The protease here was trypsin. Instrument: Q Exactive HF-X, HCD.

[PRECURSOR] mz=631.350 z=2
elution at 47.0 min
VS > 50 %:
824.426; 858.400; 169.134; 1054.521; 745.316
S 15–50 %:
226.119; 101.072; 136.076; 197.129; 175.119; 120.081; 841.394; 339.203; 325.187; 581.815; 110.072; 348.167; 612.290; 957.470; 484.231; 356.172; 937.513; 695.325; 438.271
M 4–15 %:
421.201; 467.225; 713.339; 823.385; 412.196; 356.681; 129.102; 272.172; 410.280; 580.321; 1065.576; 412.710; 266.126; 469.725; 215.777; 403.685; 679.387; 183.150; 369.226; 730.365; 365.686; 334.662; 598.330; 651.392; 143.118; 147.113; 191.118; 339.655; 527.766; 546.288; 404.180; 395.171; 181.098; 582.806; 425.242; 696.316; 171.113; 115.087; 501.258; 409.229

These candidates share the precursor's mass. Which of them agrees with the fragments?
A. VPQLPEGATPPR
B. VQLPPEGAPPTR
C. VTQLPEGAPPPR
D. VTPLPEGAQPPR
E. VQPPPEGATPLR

A
b and y ions matched in the spectrum: 11 for A, 6 for B, 4 for C, 4 for D and 4 for E.

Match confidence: 99%
Fragment ions:
101.072  immonium Q
169.134  a2
175.119  y1
197.129  b2
272.172  y2
325.187  b3
339.203  int. PQL
369.226  y3
438.271  b4
580.321  y6-18
581.815  y11^2
598.330  y6
824.426  y8
937.513  y9
1065.576  y10
Probably mixed in: AFHQQTQPVIDYYER, 3+, precursor 632.31. Ions: b3 356.172, y3 467.225, b4 484.231, b5 612.290, b6 713.339, y5 745.316, b7 841.394, y6 858.400, y7 957.470, y8 1054.521